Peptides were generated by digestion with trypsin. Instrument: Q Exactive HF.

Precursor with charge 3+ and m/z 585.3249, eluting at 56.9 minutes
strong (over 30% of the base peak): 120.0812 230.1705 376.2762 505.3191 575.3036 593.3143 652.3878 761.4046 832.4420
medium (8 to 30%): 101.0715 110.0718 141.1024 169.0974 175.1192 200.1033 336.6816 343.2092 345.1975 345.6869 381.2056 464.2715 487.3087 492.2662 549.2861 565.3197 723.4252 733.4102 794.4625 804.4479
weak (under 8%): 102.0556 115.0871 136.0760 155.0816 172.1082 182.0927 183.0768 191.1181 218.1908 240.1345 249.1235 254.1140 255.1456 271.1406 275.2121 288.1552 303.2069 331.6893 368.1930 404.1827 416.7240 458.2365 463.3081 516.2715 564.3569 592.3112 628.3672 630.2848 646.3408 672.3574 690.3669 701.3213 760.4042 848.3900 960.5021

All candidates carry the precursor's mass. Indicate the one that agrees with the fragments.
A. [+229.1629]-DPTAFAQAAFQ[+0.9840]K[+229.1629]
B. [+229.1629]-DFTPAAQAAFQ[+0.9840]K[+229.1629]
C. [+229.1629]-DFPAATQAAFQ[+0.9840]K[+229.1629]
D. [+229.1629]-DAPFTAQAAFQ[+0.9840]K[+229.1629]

Option: B; peptide: [+229.1629]-DFTPAAQAAFQ[+0.9840]K[+229.1629]. Matched b and y ions stand at 9 for A, 12 for B, 9 for C and 9 for D.

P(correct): 99%
Assignments: 101.0715: immonium Q, 120.0812: immonium F, 141.1024: internal PA-CO, 169.0974: internal PA, 172.1082: internal AQ-CO, 200.1033: internal AQ, 230.1705: cleaved tag, 240.1345: internal PAA, 249.1235: internal FT, 271.1406: internal AAQ, 345.1975: b1, 368.1930: internal PAAQ, 376.2762: y1, 464.2715: a2, 487.3087: y2-H2O, 492.2662: b2, 505.3191: y2, 565.3197: a3, 575.3036: b3-H2O, 593.3143: b3, 652.3878: y3, 672.3574: b4-H2O, 690.3669: b4, 723.4252: y4, 733.4102: a5, 761.4046: b5, 794.4625: y5, 804.4479: a6, 832.4420: b6, 960.5021: b7